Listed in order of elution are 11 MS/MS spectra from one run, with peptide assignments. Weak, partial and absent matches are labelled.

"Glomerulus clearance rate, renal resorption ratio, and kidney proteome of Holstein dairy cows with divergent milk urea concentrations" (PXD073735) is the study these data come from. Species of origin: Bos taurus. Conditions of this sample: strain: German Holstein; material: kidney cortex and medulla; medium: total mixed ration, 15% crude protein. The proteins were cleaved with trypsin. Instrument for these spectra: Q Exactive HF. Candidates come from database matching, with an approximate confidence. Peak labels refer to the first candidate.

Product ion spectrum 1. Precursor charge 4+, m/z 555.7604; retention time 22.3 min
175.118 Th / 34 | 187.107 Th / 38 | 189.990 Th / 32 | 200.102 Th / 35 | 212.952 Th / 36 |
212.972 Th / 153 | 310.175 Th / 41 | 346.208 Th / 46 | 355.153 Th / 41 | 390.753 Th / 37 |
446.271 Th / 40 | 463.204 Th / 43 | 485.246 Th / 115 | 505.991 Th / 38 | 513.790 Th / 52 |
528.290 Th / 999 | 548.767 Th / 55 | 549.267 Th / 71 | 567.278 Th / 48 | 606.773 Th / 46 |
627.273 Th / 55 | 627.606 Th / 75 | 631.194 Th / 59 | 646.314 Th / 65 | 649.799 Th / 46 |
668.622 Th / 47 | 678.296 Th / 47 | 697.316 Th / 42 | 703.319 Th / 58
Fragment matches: 549.267 [y5-H2O]; 548.767 [y10²⁺]; 567.278 [y5]; 310.175 [y2]
Peptide call: LNLHEEEGSNGSEQKGEAYK via the M+1 peak
Confidence in the match: 45%
Lower-ranked matches: LNLHEEEGSN[Deamidated]GSEQKGEAYK (confidence 15%)
Observed mass: 2219.012 Da (M+1 peak)

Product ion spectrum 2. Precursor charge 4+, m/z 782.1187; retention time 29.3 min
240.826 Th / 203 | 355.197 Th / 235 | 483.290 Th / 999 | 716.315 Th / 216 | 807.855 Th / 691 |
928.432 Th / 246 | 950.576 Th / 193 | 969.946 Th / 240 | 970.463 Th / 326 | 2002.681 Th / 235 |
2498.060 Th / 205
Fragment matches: 483.290 [y5]; 807.855 [b14²⁺]; 969.946 [b18²⁺]
Peptide call: NRDKAEEPM[Oxidation]ATEPEPVGASEDAATQPPAAK via the M+2 peak
Confidence in the match: 55%
Observed mass: 3124.446 Da (M+2 peak)

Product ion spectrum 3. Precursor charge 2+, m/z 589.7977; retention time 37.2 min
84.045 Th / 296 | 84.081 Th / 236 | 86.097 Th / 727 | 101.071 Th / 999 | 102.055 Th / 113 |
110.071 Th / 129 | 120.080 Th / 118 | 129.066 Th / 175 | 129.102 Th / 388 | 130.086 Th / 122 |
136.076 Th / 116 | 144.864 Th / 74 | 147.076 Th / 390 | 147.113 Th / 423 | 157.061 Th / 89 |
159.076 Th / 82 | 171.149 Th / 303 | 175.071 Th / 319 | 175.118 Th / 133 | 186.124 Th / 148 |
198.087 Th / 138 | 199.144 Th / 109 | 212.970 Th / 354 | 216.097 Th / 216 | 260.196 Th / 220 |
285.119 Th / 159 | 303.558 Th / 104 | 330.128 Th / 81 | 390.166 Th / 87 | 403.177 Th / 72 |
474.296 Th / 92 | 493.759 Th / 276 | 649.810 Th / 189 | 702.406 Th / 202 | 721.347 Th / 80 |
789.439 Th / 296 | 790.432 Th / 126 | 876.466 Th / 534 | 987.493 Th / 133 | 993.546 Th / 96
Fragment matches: 101.071 [Imm-Q]; 86.097 [Imm-L/I]; 876.466 [y8]; 147.113 [y1]; 147.076 [a2]; 129.102 [y1-H2O]; 175.071 [b2]; 84.045 [Imm-Q-NH3]; 789.439 [y7]; 493.759 [y9-H2O²⁺]; 84.081 [Imm-K-NH3]; 260.196 [y2]; 216.097 [internal SQ]; 702.406 [y6]; 285.119 [b3-H2O]; 198.087 [internal SQ-H2O]; 987.493 [y9-NH3]; 130.086 [y1-NH3]; 474.296 [y4]; 157.061 [b2-H2O]; 390.166 [b4]; 330.128 [internal DDV]
Peptide call: SSQSSLDDVIK
Confidence in the match: 99%
Modifications: none
Share of listed intensity explained: 72%
Observed mass: 1177.581 Da

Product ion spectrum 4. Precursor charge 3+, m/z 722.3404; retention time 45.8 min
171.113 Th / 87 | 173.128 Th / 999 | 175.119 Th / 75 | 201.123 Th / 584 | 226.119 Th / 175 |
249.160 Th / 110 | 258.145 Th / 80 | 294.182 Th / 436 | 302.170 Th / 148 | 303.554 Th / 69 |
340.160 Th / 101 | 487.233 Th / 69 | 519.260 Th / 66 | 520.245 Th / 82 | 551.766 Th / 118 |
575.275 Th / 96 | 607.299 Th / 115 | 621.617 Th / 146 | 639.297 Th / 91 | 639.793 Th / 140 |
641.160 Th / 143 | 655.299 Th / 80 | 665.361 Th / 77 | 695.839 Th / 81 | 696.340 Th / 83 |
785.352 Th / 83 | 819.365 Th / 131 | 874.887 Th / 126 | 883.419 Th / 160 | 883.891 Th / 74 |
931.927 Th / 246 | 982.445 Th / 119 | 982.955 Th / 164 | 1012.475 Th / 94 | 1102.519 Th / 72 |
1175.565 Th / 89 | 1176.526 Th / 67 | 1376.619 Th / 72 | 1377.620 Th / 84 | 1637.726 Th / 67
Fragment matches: 173.128 [a2]; 201.123 [b2]; 294.182 [y2]; 931.927 [y15²⁺]; 226.119 [internal PQ]; 982.955 [y16²⁺+i]; 302.170 [b3]; 621.617 [y15³⁺]; 819.365 [y13²⁺]; 874.887 [y14-NH3²⁺]; 982.445 [y16²⁺]; 340.160 [internal PQN]; 1012.475 [y8]; 1377.620 [y11+i]; 655.299 [y16³⁺]; 665.361 [y5]; 1376.619 [y11]; 487.233 [internal PQNF]; 1637.726 [y13]; 519.260 [y4-H2O]
Peptide call: TVTPQNFSNYESMKQDFK via the M+1 peak
Confidence in the match: 90%
Modifications: none
Share of listed intensity explained: 68%
Observed mass: 2163.999 Da (M+1 peak)

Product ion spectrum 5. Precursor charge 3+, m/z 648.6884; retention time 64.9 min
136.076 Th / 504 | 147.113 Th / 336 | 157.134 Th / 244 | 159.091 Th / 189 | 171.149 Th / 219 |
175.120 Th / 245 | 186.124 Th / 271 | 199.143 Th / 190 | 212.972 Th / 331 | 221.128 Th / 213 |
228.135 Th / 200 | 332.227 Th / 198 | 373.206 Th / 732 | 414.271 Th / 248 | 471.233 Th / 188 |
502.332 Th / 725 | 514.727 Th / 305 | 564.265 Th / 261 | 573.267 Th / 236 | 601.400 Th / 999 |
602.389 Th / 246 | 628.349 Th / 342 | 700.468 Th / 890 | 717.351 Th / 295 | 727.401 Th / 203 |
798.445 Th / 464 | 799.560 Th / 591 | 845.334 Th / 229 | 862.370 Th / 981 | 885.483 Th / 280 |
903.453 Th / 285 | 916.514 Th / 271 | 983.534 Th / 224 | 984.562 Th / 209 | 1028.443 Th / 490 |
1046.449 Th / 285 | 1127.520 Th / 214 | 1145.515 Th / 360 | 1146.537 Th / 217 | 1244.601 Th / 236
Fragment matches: 601.400 [y6]; 862.370 [b7]; 700.468 [y7]; 502.332 [y5]; 136.076 [Imm-Y]; 1028.443 [b9-H2O]; 1145.515 [b10]; 147.113 [y1]; 514.727 [b9-H2O²⁺]; 1046.449 [b9]; 186.124 [internal GK]; 564.265 [b10-H2O²⁺]; 1244.601 [b11]; 573.267 [b10²⁺]; 171.149 [internal VV-CO]; 1127.520 [b10-H2O]; 228.135 [internal GLG]; 332.227 [y3]; 199.143 [internal VV]; 471.233 [b4]
Peptide call: YGLHEDFPSVVVVGLGKK
Confidence in the match: 99%
Modifications: none
Share of listed intensity explained: 57%
Observed mass: 1943.043 Da

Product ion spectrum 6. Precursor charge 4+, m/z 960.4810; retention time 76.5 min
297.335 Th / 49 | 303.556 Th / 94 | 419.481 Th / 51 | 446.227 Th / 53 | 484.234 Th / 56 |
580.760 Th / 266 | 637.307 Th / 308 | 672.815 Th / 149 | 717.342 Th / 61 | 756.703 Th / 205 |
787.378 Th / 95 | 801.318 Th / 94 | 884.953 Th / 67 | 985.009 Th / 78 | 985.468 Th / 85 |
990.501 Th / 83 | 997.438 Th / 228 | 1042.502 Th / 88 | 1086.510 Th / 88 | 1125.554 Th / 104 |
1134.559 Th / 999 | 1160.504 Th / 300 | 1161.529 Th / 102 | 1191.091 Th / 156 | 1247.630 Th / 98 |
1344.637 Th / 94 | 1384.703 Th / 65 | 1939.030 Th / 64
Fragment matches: 1134.559 [y20²⁺]; 1160.504 [b11]; 997.438 [b10]; 756.703 [y20³⁺]; 1191.091 [y21²⁺]; 1125.554 [y20-H2O²⁺]; 1247.630 [y22²⁺]; 801.318 [b8]; 1344.637 [b13]; 1042.502 [y18²⁺]; 985.009 [y17²⁺]; 884.953 [y15²⁺]
Peptide call: SPEEGAETPVYLALLPSDAEGPHGEFISEKRVVQW via the M+1 peak
Confidence in the match: 90%
Modifications: none
Share of listed intensity explained: 60%
Observed mass: 3837.895 Da (M+1 peak)

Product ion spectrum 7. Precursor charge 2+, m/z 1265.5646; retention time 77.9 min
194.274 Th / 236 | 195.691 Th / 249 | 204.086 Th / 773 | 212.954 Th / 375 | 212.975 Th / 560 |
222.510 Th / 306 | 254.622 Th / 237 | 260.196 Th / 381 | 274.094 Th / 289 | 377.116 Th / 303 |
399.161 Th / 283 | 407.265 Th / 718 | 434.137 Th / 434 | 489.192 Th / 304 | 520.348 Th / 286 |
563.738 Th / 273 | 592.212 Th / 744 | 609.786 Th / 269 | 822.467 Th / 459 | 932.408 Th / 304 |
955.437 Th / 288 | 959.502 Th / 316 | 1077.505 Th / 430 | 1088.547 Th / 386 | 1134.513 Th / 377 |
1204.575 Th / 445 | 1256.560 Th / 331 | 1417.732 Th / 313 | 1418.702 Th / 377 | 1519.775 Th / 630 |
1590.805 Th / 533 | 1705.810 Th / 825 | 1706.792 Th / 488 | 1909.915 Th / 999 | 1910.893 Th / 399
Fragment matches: 407.265 [y3]; 822.467 [y7]; 434.137 [b4]; 1088.547 [y9]; 260.196 [y2]; 959.502 [y8]; 1417.732 [y12]; 377.116 [b3]; 520.348 [y4]
Peptide call: C[Propionamide]SDGWGFDATTLDEHGNMLFLK via the M+2 peak
Confidence in the match: 45%
Lower-ranked matches: C[Propionamide]SDGWGFDATTLDEHGN[Deamidated]MLFLK via the M+1 peak (confidence 40%)
Deamidation and a 13C precursor both add about 1 Da.
Observed mass: 2529.115 Da (M+2 peak)

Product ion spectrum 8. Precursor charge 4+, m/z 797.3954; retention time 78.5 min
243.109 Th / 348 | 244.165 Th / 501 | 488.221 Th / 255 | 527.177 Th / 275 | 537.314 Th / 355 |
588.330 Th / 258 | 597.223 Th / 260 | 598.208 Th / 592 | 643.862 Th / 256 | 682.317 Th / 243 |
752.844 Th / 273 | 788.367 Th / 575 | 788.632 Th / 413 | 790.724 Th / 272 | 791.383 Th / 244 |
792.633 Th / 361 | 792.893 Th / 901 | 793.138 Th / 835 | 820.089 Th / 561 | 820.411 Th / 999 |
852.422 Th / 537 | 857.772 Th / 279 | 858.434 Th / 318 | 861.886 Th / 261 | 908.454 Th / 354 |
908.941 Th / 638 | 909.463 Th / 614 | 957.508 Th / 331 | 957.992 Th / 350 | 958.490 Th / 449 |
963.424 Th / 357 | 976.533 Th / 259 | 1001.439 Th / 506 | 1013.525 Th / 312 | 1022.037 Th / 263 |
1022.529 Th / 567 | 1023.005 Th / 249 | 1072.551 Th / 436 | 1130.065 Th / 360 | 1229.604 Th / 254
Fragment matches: 598.208 [b6-NH3]; 1072.551 [y18²⁺]; 792.633 [p-H2O⁴⁺]; 1130.065 [y19²⁺]; 957.508 [y16²⁺]; 857.772 [y22³⁺]; 1022.037 [y17²⁺]; 597.223 [b6-H2O]; 1229.604 [y21²⁺]
Peptide call: QGEDNALAQDTEELEKEIREELPVNTSK via the M+1 peak
Confidence in the match: 60%
Observed mass: 3185.552 Da (M+1 peak)

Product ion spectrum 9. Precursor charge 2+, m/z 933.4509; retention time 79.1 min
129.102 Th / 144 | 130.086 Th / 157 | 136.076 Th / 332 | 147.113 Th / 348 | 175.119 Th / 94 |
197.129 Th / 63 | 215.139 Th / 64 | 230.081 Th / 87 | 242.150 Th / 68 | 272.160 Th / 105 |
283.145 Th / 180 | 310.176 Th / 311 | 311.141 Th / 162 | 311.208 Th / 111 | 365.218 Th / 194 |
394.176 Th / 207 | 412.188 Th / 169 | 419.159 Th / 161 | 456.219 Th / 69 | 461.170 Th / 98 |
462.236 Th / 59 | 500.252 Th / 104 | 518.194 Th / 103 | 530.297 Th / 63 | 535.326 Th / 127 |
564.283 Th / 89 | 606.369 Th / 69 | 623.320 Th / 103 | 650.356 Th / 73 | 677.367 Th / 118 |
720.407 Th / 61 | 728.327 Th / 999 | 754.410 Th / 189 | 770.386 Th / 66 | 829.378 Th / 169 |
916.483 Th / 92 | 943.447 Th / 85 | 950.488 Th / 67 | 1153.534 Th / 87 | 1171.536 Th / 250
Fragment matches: 728.327 [y6]; 147.113 [y1]; 136.076 [Imm-Y]; 310.176 [y2]; 1171.536 [y11]; 394.176 [b3-H2O]; 283.145 [a2]; 829.378 [y7]; 412.188 [b3]; 311.141 [b2]; 419.159 [internal PLGC[Trioxidation]]; 130.086 [y1-NH3]; 129.102 [y1-H2O]; 677.367 [b6-H2O]; 272.160 [internal TLG]; 518.194 [y4]; 461.170 [y3]; 564.283 [b5-H2O]; 1153.534 [y11-H2O]; 950.488 [b9]; 215.139 [internal TL]; 197.129 [internal TL-H2O]
Peptide call: YFTLGLPTGSTPLGC[Trioxidation]YK
Confidence in the match: 90%
Modifications: trioxidation on C15
Share of listed intensity explained: 72%
Observed mass: 1864.887 Da

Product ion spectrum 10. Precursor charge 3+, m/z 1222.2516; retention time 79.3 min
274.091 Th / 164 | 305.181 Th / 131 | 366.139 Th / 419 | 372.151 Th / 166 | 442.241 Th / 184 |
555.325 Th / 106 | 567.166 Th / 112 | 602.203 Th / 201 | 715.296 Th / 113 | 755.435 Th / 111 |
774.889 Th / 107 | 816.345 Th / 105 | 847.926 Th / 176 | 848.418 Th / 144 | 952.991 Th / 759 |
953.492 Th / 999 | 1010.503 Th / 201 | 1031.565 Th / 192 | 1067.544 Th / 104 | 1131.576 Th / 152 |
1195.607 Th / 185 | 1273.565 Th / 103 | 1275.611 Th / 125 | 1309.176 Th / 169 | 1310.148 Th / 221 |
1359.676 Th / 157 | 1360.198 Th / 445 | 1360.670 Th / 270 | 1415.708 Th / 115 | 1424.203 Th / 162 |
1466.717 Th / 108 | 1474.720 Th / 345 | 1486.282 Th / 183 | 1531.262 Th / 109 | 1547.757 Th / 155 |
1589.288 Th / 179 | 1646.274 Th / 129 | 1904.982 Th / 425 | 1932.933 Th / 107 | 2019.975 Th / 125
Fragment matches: 953.492 [y17²⁺+i]; 952.991 [y17²⁺]; 1904.982 [y17]; 1474.720 [y26²⁺]; 602.203 [b5]; 1010.503 [y18²⁺]; 1031.565 [y9]; 1195.607 [y21²⁺]; 442.241 [y4]; 847.926 [y15²⁺]; 1309.176 [y23²⁺]; 372.151 [b3]; 1424.203 [y25²⁺]; 1359.676 [y24²⁺]; 1547.757 [y14]; 305.181 [y3]; 1646.274 [y29²⁺]; 1275.611 [y11]; 2019.975 [y18]; 1415.708 [y25-NH3²⁺]; 715.296 [b6]; 755.435 [y7]; 1531.262 [y27²⁺]; 555.325 [y5]; 816.345 [b7]; 1273.565 [b11]
Peptide call: NQEDDLTETNLEQIDPIFGSKEDFESLLHSAK via the M+2 peak
Confidence in the match: 99%
Modifications: none
Share of listed intensity explained: 68%
Observed mass: 3663.733 Da (M+2 peak)

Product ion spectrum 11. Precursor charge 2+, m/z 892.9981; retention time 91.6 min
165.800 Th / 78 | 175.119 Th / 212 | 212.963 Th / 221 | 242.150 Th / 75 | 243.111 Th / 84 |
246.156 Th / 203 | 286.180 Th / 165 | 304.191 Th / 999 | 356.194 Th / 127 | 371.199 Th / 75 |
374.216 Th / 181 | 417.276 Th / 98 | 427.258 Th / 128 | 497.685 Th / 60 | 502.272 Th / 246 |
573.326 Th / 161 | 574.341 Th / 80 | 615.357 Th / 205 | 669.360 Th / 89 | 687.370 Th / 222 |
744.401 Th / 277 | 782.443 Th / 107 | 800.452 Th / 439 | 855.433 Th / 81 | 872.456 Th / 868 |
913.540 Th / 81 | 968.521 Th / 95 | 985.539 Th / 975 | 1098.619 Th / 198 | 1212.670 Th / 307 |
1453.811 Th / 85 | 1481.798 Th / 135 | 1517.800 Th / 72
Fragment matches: no ion series assigned
Peptide call: unassigned
Observed mass: 1783.982 Da